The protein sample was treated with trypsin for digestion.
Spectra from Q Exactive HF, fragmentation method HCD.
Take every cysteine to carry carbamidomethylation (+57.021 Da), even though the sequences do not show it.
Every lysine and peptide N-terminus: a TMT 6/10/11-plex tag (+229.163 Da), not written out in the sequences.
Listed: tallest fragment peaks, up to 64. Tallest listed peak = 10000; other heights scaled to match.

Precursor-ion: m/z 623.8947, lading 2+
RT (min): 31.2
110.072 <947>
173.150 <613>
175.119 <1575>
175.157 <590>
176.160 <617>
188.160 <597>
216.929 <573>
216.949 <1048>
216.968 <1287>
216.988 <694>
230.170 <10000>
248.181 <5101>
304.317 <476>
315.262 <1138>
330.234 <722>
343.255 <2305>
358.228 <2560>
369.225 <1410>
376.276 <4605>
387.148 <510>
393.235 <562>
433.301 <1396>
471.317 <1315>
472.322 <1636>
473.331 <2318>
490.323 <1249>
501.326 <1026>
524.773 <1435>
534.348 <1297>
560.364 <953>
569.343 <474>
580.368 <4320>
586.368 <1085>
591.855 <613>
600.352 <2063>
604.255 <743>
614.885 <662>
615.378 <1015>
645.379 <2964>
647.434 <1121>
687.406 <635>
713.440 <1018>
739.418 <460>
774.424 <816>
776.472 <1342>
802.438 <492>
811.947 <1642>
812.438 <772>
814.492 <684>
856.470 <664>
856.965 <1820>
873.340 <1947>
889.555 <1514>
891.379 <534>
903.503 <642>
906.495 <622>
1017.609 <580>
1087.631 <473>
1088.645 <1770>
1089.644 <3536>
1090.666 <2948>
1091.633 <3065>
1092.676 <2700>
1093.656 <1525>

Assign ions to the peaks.
intact tag at 230.170 | y1 at 376.276 | b1 at 358.228 | b3 at 600.352 | y6 at 889.555 | y2 at 433.301 | y5 at 776.472 | b2 at 471.317 | y3 at 534.348 | y4 at 647.434 | b4 at 713.440 | precursor-17^2 at 615.378 | a1 at 330.234 | b5 at 814.492 | precursor-18^2 at 614.885

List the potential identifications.
QLEITGK (99%)

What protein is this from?
Syntaxin-3 (Stx3, Q08849), residues 152 to 158; the same sequence is also encoded elsewhere (other genes: 1).